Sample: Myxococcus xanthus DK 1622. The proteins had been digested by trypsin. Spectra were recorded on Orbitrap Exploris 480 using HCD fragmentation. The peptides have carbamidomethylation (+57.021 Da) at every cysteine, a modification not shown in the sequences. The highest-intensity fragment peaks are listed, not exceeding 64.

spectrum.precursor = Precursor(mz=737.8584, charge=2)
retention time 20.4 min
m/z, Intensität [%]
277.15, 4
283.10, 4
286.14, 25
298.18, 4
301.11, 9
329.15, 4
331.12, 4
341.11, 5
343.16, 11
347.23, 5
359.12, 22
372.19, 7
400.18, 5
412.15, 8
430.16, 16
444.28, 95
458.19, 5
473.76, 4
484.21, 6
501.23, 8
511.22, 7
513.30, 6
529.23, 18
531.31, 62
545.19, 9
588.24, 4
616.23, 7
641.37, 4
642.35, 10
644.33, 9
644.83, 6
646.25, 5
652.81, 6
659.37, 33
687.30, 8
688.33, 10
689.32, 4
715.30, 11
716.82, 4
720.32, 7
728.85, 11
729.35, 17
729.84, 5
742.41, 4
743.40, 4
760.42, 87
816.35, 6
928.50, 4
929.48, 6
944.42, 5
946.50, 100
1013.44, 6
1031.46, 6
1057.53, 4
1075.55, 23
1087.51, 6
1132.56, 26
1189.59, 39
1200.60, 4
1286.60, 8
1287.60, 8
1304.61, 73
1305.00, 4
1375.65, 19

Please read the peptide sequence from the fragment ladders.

In neutral form, the 2+ precursor at m/z 737.8584 has a mass of 1473.702 Da.

The y ladder begins at 19.018 (water plus a proton) and is read from the C-terminus:
y? 347.23: +328.21 = unidentified residues
y? 444.28: +97.05 = P
y? 531.31: +87.03 = S
y? 659.37: +128.06 = Q
y? 760.42: +101.05 = T
y? 946.50: +186.08 = W
y? 1075.55: +129.05 = E
y? 1132.56: +57.01 = G
y? 1189.59: +57.03 = G
y? 1304.61: +115.02 = D
y? 1375.65: +71.04 = A
Remainder from the last y ion to MH+: 99.06 = V

Start at 1.007 (a proton) and follow the b series from the N-terminus:
b? 286.14: +285.13 = a gap that fits E + R, or V + W (order open)
b? 343.16: +57.02 = G
b? 400.18: +57.02 = G
b? 529.23: +129.05 = E
b? 715.30: +186.07 = W
b? 816.35: +101.05 = T
b? 944.42: +128.07 = Q

Result: VADGGEWTQSP[328.21 Da], incomplete where a mass is shown.

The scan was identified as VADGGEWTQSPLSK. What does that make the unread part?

- LSK: calculated 328.211, observed 328.21
Its calculated mass is 1473.710 Da, and the precursor gives 1473.702.

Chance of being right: 90%
Fragment matches: 347.23 = y3, 444.28 = y4, 531.31 = y5, 659.37 = y6, 760.42 = y7, 946.50 = y8, 473.76 = y8^2+, 1075.55 = y9, 1132.56 = y10, 1189.59 = y11, 1304.61 = y12, 652.81 = y12^2+, 1375.65 = y13, 688.33 = y13^2+, 286.14 = b3, 343.16 = b4, 400.18 = b5, 529.23 = b6, 715.30 = b7, 816.35 = b8, 944.42 = b9, 513.30 = y5-H2O, 641.37 = y6-H2O, 642.35 = y6-NH3, 742.41 = y7-H2O, 743.40 = y7-NH3, 928.50 = y8-H2O, 929.48 = y8-NH3, 1057.53 = y9-H2O, 1286.60 = y12-H2O, 511.22 = b6-H2O, 1013.44 = b10-H2O, 372.19 = a5, 501.23 = a6, 728.85 = precursor-H2O^2+, 729.35 = precursor-NH3^2+, 298.18 = int. SPL, 301.11 = int. ADGG, 359.12 = int. DGGE, 1287.60 = y12-H2O M+1